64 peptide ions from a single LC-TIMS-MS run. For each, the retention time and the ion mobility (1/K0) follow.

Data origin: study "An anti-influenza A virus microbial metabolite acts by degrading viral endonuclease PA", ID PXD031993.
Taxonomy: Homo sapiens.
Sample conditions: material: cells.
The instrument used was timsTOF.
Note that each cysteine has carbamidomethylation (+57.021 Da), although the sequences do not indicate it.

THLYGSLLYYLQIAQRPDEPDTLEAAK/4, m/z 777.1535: 76.4 min, 1/K0 1.007
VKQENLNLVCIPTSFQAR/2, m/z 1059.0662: 57.3 min, 1/K0 1.216
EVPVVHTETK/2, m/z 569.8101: 11.2 min, 1/K0 0.894
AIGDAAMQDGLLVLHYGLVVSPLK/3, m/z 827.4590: 87.2 min, 1/K0 1.081
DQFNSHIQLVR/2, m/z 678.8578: 34.7 min, 1/K0 0.985
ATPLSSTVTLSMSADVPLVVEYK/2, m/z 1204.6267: 81.7 min, 1/K0 1.314
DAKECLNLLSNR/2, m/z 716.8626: 35.8 min, 1/K0 1.009
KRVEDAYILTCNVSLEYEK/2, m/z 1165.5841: 45.2 min, 1/K0 1.254
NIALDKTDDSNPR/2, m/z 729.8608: 12.8 min, 1/K0 1.033
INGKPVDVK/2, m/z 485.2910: 16.8 min, 1/K0 0.848
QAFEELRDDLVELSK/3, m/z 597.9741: 67.1 min, 1/K0 0.855
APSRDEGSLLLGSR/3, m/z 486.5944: 27.5 min, 1/K0 0.790
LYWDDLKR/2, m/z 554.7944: 37.0 min, 1/K0 0.905
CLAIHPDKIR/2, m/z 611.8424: 17.8 min, 1/K0 0.964
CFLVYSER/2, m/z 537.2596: 38.6 min, 1/K0 0.876
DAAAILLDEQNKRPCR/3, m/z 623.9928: 30.9 min, 1/K0 0.897
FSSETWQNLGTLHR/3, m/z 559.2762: 44.5 min, 1/K0 0.824
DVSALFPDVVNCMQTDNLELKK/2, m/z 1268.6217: 77.3 min, 1/K0 1.338
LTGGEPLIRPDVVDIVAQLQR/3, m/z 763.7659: 80.3 min, 1/K0 0.927
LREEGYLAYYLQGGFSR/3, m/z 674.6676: 65.4 min, 1/K0 0.872
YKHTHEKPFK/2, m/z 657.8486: 5.7 min, 1/K0 0.931
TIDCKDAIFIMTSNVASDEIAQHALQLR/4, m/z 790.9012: 80.2 min, 1/K0 1.032
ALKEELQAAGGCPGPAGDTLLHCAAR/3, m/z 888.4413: 41.2 min, 1/K0 1.034
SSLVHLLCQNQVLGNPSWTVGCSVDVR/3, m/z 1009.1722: 71.7 min, 1/K0 1.078
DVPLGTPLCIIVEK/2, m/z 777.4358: 77.1 min, 1/K0 1.045
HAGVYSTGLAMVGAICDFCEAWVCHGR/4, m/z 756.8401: 83.2 min, 1/K0 0.994
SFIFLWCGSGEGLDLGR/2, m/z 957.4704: 84.9 min, 1/K0 1.153
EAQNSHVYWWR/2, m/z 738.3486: 36.5 min, 1/K0 1.021
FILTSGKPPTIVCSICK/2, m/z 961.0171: 53.9 min, 1/K0 1.190
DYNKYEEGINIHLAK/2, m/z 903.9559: 37.1 min, 1/K0 1.117
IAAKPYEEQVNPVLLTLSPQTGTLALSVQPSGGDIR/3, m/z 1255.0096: 79.2 min, 1/K0 1.169
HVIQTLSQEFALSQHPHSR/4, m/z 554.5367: 37.9 min, 1/K0 0.842
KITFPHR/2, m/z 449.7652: 11.5 min, 1/K0 0.810
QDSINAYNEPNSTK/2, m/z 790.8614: 14.6 min, 1/K0 1.030
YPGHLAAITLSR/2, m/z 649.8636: 37.0 min, 1/K0 0.976
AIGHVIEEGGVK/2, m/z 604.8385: 17.6 min, 1/K0 0.935
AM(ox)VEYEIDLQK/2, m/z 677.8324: 39.3 min, 1/K0 0.986
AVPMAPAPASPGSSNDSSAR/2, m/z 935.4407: 24.6 min, 1/K0 1.114
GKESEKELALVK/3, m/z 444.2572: 13.6 min, 1/K0 0.777
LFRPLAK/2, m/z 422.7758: 19.4 min, 1/K0 0.836
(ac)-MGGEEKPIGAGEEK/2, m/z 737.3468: 20.7 min, 1/K0 1.026
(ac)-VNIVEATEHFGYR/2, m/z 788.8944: 64.1 min, 1/K0 1.035
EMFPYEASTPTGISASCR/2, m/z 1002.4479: 50.5 min, 1/K0 1.174
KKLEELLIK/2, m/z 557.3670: 25.6 min, 1/K0 0.918
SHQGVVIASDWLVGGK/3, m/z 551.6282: 53.2 min, 1/K0 0.777
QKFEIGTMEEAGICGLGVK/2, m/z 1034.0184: 57.9 min, 1/K0 1.199
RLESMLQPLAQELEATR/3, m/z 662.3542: 69.7 min, 1/K0 0.867
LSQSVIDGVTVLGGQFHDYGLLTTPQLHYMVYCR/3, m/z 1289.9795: 81.6 min, 1/K0 1.290
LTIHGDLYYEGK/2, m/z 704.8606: 32.6 min, 1/K0 1.017
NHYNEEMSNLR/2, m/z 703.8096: 14.5 min, 1/K0 0.996
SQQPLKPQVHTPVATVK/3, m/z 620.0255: 21.0 min, 1/K0 0.892
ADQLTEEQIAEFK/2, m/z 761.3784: 43.5 min, 1/K0 1.054
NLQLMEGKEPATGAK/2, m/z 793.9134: 24.7 min, 1/K0 1.094
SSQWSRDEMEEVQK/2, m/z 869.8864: 20.9 min, 1/K0 1.074
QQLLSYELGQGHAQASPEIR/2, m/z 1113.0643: 43.4 min, 1/K0 1.281
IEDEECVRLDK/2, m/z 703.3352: 17.5 min, 1/K0 0.969
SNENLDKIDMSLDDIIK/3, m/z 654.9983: 66.8 min, 1/K0 0.859
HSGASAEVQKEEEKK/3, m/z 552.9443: 6.4 min, 1/K0 0.852
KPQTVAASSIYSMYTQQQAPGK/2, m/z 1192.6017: 41.6 min, 1/K0 1.282
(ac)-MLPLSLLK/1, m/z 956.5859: 89.8 min, 1/K0 1.272
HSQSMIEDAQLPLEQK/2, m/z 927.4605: 42.0 min, 1/K0 1.133
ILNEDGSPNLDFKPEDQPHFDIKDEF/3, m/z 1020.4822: 65.5 min, 1/K0 1.018
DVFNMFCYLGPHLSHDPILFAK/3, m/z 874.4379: 84.2 min, 1/K0 1.027
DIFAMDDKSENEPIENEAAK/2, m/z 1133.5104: 43.4 min, 1/K0 1.239